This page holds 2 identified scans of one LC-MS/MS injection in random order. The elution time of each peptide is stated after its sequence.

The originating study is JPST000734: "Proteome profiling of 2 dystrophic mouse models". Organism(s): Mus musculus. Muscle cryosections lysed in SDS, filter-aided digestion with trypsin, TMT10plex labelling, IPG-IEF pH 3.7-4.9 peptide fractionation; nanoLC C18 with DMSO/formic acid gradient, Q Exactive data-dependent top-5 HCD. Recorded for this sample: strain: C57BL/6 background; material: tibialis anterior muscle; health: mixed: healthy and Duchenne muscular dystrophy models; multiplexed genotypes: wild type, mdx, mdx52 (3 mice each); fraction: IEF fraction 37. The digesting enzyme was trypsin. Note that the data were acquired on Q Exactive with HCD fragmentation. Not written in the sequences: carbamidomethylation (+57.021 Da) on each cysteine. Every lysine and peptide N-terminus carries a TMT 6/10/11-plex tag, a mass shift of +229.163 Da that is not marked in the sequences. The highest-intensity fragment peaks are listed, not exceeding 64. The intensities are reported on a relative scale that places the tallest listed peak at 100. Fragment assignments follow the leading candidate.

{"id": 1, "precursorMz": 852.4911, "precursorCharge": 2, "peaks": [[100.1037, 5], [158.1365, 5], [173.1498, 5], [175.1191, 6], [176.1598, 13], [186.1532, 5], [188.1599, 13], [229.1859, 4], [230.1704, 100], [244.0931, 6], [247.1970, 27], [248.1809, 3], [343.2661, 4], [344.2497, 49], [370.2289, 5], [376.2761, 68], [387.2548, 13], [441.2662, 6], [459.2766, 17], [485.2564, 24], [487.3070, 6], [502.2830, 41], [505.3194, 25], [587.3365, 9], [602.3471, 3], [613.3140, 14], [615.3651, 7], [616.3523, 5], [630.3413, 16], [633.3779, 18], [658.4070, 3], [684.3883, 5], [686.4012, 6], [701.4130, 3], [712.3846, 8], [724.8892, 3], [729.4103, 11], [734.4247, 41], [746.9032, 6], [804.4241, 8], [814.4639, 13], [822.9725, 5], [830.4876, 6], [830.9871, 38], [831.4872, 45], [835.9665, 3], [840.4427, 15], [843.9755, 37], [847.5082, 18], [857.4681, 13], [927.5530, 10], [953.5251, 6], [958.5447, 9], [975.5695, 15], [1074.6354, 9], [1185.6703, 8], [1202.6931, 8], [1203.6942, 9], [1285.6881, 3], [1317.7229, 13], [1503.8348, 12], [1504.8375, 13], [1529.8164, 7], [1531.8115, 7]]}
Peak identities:
376.2761,y1
505.3194,y2
633.3779,y3
734.4247,y4
847.5082,y5
975.5695,y6
1074.6354,y7
1202.6931,y8
1317.7229,y9
387.2548,b1
502.2830,b2
630.3413,b3
729.4103,b4
857.4681,b5
487.3070,y2-H2O
615.3651,y3-H2O
616.3523,y3-NH3
830.4876,y5-NH3
958.5447,y6-NH3
1185.6703,y8-NH3
485.2564,b2-NH3
613.3140,b3-NH3
712.3846,b4-NH3
840.4427,b5-NH3
953.5251,b6-NH3
602.3471,a3
701.4130,a4
843.9755,prec-NH3^2
244.0931,int(DQ)
230.1704,cleaved tag
1203.6942,y8 M+1
First choice: R[Deamidated]DQVQITQEK
Estimated confidence: very likely
RT: 30.7 min

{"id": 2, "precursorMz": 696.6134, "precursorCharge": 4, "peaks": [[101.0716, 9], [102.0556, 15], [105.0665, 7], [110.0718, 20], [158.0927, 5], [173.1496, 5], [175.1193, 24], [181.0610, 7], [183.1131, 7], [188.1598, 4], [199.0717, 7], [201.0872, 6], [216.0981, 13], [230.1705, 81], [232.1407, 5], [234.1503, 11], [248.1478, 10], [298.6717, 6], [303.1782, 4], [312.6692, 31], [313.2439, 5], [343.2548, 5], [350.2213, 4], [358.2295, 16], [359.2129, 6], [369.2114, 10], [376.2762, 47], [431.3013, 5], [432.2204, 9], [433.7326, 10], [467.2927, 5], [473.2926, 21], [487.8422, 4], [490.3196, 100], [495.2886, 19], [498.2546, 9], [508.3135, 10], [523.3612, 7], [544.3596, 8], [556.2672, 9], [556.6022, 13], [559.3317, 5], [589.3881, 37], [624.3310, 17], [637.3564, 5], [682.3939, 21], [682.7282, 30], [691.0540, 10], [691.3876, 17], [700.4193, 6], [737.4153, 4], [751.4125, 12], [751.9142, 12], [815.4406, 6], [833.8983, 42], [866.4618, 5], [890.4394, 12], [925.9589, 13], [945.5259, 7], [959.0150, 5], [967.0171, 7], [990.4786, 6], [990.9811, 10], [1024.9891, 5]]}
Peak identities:
376.2762,y1
490.3196,y2
589.3881,y3
358.2295,b1
495.2886,b2
248.1478,b2^2
624.3310,b3
312.6692,b3^2
737.4153,b4
369.2114,b4^2
866.4618,b5
433.7326,b5^2
498.2546,b6^2
833.8983,b12^2
556.2672,b12^3
890.4394,b13^2
925.9589,b14^2
990.4786,b15^2
473.2926,y2-NH3
700.4193,y4-NH3
1024.9891,b16-H2O^2
467.2927,a2
201.0872,int(EA)
216.0981,int(SQ)
101.0716,Imm-Q
102.0556,Imm-E
110.0718,Imm-H
230.1705,cleaved tag
556.6022,b12^3 M+1
990.9811,b15^2 M+1
First choice: QHELEEAEERADIAESQVNK
Estimated confidence: near certain
RT: 39.8 min